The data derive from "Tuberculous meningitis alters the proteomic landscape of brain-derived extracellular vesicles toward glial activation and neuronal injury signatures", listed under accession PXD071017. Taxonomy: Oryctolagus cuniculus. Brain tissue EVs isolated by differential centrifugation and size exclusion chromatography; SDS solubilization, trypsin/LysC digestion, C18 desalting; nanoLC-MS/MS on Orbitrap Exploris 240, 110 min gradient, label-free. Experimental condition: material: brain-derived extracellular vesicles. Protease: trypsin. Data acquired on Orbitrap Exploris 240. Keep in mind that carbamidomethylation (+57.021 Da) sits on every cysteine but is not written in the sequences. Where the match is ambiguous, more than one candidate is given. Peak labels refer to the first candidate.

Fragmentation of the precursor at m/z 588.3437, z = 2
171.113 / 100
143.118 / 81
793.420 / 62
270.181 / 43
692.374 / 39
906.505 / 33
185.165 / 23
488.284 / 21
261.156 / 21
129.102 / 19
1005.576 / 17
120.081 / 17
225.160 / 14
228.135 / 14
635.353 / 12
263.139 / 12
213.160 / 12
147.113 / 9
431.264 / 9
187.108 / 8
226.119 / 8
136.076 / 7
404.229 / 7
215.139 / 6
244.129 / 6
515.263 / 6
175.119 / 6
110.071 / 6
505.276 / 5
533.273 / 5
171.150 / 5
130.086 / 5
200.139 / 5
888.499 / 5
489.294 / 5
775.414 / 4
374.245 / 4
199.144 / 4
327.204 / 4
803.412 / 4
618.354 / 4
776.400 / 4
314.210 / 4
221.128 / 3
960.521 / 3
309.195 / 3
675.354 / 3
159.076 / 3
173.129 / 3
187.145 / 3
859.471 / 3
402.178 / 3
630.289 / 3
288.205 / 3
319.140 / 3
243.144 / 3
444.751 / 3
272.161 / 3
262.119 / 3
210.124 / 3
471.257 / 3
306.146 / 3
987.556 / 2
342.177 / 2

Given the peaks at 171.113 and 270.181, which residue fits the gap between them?
The match is valine (V): gap 99.068, residue mass 99.068.

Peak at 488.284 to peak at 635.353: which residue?
That is a gap of 147.069, so it matches phenylalanine (F) (residue mass 147.068).

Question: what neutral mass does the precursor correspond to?
(m/z − 1.00728) × 2 = 1174.673 Da.

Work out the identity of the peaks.
* 147.113 = y_1
* 261.156 = y_2
* 431.264 = y_4
* 488.284 = y_5
* 635.353 = y_6
* 692.374 = y_7
* 793.420 = y_8
* 906.505 = y_9
* 1005.576 = y_10
* 171.113 = b_2
* 270.181 = b_3
* 129.102 = y_1-H2O
* 130.086 = y_1-NH3
* 243.144 = y_2-H2O
* 244.129 = y_2-NH3
* 471.257 = y_5-NH3
* 675.354 = y_7-NH3
* 775.414 = y_8-H2O
* 776.400 = y_8-NH3
* 888.499 = y_9-H2O
* 444.751 = y_9-H2O++
* 987.556 = y_10-H2O
* 143.118 = a_2
* 159.076 = TG internal
* 171.150 = VV-CO internal
* 185.165 = VL-CO internal
* 187.145 = LT-CO internal
* 199.144 = VV internal
* 200.139 = LN-CO internal
* 213.160 = VL internal
* 215.139 = LT internal
* 228.135 = LN internal
* 262.119 = GFG internal
* 272.161 = LTG internal
* 306.146 = TGF internal
* 314.210 = VLT internal
* 319.140 = GFGG internal
* 342.177 = GGLN internal
* 120.081 = imm. F

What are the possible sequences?
- AVVLTGFGGLNK	99%